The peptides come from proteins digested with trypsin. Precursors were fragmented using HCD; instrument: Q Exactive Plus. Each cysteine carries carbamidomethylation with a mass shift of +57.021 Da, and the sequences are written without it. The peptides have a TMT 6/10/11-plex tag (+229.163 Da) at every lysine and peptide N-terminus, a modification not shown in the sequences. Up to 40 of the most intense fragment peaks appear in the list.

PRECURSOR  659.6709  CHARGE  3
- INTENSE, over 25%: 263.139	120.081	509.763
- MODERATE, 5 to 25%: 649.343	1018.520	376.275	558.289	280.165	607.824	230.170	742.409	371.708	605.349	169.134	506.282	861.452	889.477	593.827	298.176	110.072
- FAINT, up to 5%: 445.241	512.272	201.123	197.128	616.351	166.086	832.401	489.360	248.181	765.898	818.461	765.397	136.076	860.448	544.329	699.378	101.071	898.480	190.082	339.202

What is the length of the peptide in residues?
It contains 15 residues.

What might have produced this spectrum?
* FEVHFEPVTVDGQPF (99%)

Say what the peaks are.
263.139 y_2, 120.081 imm. F, 509.763 b_6^2, 649.343 b_9-H2O^2, 1018.520 b_6, 558.289 b_7^2, 280.165 PVT-H2O internal, 607.824 b_8^2, 230.170 whole tag, 742.409 b_4, 371.708 b_4^2, 605.349 b_3, 169.134 PV-CO internal, 506.282 b_2, 889.477 b_5, 298.176 PVT internal, 110.072 imm. H, 445.241 b_5^2, 512.272 PVTVD internal, 201.123 VT internal, 197.128 PV internal, 166.086 y_1, 765.898 b_11^2 iso1, 765.397 b_11^2, 101.071 imm. Q

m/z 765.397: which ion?
m/z 765.397 = b_11^2; the first 11 residues (FEVHFEPVTVD), charge 2+.